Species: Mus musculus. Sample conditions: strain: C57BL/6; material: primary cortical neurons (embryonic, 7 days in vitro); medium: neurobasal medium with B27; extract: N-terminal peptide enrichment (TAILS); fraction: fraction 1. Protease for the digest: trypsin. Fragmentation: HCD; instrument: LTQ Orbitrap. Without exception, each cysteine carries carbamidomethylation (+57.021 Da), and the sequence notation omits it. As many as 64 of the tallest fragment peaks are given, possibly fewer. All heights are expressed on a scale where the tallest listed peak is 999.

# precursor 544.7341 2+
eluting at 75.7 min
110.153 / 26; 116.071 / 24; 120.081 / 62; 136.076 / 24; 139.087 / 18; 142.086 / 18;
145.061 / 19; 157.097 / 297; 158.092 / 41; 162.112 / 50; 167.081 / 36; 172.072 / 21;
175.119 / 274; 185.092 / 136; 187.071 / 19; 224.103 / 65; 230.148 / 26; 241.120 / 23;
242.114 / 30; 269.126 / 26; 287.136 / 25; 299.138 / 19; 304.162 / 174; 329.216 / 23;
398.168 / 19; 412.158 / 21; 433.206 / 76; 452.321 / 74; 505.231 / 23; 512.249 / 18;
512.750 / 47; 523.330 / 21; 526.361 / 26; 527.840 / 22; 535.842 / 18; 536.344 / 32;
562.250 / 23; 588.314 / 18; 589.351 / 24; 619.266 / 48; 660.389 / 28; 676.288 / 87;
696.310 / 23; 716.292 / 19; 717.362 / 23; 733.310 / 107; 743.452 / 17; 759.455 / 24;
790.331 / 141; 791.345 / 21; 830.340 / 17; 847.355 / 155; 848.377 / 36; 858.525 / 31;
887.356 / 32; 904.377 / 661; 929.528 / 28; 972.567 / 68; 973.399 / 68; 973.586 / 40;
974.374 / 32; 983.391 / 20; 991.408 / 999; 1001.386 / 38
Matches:
1) PSGGGGGGEEER - almost certain
Modifications: none; Molecular formula: C41H65N15O20; Theoretical neutral mass: 1087.4530 Da; Backbone bonds with an ion: 11 of 11; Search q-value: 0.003; Observed mass: 1087.454 Da
Fragment ions:
internal SG	145.061
a2	157.097
y1-NH3	158.092
b2-H2O	167.081
internal GGG	172.072
y1	175.119
b2	185.092
internal GE	187.071
b3-H2O	224.103
b3	242.114
y2-NH3	287.136
b4	299.138
y2	304.162
y3	433.206
y4	562.250
y5	619.266
y6	676.288
y7-NH3	716.292
y7	733.310
y8	790.331
y9	847.355
y10-NH3	887.356
y10	904.377
y11-H2O	973.399
y11-NH3	974.374
y11	991.408